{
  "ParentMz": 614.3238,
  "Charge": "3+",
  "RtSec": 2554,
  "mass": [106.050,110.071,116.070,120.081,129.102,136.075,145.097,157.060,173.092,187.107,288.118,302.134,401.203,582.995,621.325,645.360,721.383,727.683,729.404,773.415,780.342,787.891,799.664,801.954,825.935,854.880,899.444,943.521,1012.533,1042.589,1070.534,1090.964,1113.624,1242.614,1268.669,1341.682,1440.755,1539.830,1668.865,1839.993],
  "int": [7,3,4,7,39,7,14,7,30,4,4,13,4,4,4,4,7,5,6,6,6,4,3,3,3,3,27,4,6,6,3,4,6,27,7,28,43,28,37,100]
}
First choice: TAEVVVTEIPKEEKDPG, secure, 99%
Error: +1.6 ppm
Cleavages seen: 9 of 16
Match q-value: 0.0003
Source protein: 60 kDa heat shock protein, mitochondrial (HSPD1, P31081)
Neutral mass: 1839.950 Da
Peak annotations: 145.097 -> a2, 173.092 -> b2, 288.118 -> y3, 302.134 -> b3, 401.203 -> b4, 825.935 -> b15-H2O++, 899.444 -> y8, 1012.533 -> y9, 1242.614 -> y11, 1341.682 -> y12, 1440.755 -> y13, 1539.830 -> y14, 1668.865 -> b15

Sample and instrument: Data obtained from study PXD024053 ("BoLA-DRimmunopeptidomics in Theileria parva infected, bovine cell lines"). Species of origin: Bos taurus. The workflow contained no protease digestion step.